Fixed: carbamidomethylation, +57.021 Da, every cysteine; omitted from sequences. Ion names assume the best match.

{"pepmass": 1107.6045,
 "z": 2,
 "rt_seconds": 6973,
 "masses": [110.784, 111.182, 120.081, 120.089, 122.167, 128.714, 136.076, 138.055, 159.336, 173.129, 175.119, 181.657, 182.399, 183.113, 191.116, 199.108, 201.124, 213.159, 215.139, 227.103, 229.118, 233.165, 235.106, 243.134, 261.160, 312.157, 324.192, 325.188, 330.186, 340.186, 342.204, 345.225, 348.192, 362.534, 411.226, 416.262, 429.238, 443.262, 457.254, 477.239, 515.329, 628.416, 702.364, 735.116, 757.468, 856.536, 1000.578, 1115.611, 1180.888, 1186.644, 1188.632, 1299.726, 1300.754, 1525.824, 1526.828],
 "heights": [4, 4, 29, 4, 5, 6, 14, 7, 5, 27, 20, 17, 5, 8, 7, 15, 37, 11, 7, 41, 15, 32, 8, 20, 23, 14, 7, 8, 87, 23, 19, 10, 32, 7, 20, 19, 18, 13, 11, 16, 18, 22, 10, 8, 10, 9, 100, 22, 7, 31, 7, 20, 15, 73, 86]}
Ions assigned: 175.119 = y1, 345.225 = y3, 416.262 = y4, 515.329 = y5, 628.416 = y6, 1000.578 = y10, 1115.611 = y11, 1186.644 = y12, 1299.726 = y13, 1525.824 = y15, 261.160 = b2, 348.192 = b3, 443.262 = b4-H2O, 233.165 = a2, 173.129 = int(SL-CO), 183.113 = int(SL-H2O), 199.108 = int(PE-CO), 201.124 = int(SL), 213.159 = int(IV), 215.139 = int(LE-CO), 227.103 = int(PE), 229.118 = int(EV), 235.106 = int(FS), 243.134 = int(LE), 324.192 = int(LEV-H2O), 340.186 = int(PEI), 342.204 = int(LEV), 411.226 = int(PEIA), 120.081 = F immonium, 1526.828 = y15+i
Assignment: LFSLEVPEIADGSVEIVAVAR
P(correct): 99%
Modifications: none; Formula: C100H164N24O32; Monoisotopic mass: 2213.1943 Da; Intensity explained: 72%; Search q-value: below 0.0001; Source protein: Transcription termination/antitermination protein NusA (nusA, P9WIV3); Protein positions: 192-212; Observed mass: 2213.194 Da; Order not fixed by the main ion series: L1-F2, L4-V6, P7-E8, G12-E15, V19-A20

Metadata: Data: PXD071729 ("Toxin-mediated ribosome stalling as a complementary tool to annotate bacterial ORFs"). The sample material stems from Mycobacterium tuberculosis H37Rv. enzyme=trypsin. The peptides were measured on Orbitrap Eclipse.